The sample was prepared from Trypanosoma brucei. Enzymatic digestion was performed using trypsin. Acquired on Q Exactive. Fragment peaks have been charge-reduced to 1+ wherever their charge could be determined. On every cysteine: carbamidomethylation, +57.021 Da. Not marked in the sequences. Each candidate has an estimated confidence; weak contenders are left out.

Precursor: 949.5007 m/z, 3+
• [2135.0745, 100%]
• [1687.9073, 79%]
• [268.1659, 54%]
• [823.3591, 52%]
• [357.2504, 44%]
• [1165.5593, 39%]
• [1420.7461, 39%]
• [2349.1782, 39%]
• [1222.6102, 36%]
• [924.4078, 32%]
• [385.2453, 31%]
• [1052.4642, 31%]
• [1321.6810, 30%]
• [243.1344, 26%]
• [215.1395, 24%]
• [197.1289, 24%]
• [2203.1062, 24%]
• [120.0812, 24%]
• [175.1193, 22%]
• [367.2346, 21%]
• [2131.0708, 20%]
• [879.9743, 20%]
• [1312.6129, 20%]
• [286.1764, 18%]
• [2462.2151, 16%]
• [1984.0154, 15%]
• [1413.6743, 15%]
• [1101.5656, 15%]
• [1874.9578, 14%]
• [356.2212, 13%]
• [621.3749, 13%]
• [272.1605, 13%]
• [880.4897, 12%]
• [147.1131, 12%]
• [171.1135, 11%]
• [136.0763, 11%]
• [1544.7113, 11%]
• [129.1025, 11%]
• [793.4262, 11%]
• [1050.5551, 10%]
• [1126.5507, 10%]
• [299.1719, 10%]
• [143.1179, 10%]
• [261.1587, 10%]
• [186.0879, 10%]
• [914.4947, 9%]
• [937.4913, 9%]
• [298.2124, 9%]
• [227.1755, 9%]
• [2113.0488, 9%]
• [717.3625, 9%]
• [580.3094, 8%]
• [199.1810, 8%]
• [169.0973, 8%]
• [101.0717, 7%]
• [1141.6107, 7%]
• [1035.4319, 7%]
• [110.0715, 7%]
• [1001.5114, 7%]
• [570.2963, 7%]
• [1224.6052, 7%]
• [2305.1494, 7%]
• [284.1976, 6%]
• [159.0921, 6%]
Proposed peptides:
* LTAVLFAEQDAPAVVVGDEKGDVTVFR, 99%
Modified residues: none; Theoretical neutral mass: 2845.4862 Da; Mass error: -2.1 ppm; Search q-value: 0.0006; Source protein: Dynein axonemal intermediate chain 4 (28H13.380, Q586W0); Protein's organism: Trypanosoma brucei
Peak identities:
y1: 175.1193
y5: 621.3749
y7: 793.4262
y9: 1050.5551
y11: 1222.6102
y12: 1321.6810
y13: 1420.7461
y16: 1687.9073
y17++: 879.9743
y18++: 937.4913
y19++: 1001.5114
y20: 2131.0708
y21++: 1101.5656
y22: 2349.1782
b2: 215.1395
b3: 286.1764
b4: 385.2453
y19-H2O: 1984.0154
y20-H2O: 2113.0488
b2-H2O: 197.1289
b3-H2O: 268.1659
b4-H2O: 367.2346
a4: 357.2504
int(AV-CO): 143.1179
int(AP): 169.0973
int(AV): 171.1135
int(LF): 261.1587
int(TAV): 272.1605
int(AVL): 284.1976
int(VVV): 298.2124
imm(Q): 101.0717
imm(F): 120.0812